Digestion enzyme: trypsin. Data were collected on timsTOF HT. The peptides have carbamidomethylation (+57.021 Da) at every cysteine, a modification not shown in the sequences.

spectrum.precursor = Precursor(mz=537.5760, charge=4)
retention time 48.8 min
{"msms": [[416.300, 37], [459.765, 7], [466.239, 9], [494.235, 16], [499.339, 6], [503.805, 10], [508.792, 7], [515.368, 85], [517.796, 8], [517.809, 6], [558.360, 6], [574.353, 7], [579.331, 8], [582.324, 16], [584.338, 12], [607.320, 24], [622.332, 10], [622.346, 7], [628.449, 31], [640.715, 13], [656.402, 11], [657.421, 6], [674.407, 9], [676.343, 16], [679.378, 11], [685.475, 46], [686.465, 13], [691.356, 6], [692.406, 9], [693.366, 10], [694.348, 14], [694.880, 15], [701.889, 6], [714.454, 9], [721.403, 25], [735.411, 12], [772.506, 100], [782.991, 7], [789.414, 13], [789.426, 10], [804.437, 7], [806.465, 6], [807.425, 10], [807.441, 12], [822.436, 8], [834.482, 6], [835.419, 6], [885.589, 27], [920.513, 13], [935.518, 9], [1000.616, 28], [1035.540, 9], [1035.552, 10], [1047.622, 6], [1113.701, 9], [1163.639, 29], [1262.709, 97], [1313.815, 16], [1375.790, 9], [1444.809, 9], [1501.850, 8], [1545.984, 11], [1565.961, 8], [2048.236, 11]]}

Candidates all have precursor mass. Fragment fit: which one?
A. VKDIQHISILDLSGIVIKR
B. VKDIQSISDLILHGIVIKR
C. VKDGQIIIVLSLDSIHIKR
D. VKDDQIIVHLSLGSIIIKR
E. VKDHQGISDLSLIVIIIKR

Answer: A
Matched b and y ions by option: 19 for A, 7 for B, 3 for C, 3 for D and 3 for E.

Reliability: confident, 99%
Fragment ions: {"416.300": "y3", "466.239": "internal-QHIS", "494.235": "internal-DIQH", "508.792": "b9-H2O 2+", "515.368": "y4", "517.809": "b9 2+", "574.353": "b10 2+", "584.338": "b5", "628.449": "y5", "640.715": "y17 3+", "657.421": "y12 2+", "685.475": "y6", "721.403": "b6", "772.506": "y7", "834.482": "b7", "885.589": "y8", "1000.616": "y9", "1113.701": "y10", "1262.709": "b11", "1313.815": "y12", "1375.790": "b12", "1444.809": "b13-H2O", "1501.850": "b14-H2O", "2048.236": "y18"}